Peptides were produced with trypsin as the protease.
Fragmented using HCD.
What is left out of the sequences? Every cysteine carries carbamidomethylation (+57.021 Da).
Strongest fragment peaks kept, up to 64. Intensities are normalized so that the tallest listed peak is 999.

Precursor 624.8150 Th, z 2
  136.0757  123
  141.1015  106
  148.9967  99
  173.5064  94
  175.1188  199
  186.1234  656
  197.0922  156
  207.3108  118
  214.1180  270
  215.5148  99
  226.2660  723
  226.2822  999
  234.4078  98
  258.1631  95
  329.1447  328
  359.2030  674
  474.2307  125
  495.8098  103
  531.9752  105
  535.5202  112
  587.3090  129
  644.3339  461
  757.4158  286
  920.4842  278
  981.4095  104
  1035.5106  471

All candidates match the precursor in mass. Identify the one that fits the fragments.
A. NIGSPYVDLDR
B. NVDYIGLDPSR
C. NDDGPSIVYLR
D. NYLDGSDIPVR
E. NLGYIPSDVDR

B, peptide NVDYIGLDPSR. b and y ions that find a matching peak: 1 for A, 10 for B, 1 for C, 1 for D and 1 for E.

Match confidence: 0.99
Assignments: 359.20 -> y3, 186.12 -> a2, 1035.51 -> y9, 644.33 -> y6, 329.14 -> b3, 757.42 -> y7, 920.48 -> y8, 214.12 -> b2, 175.12 -> y1, 197.09 -> b2-17, 587.31 -> y5, 474.23 -> y4, 136.08 -> imm(Y)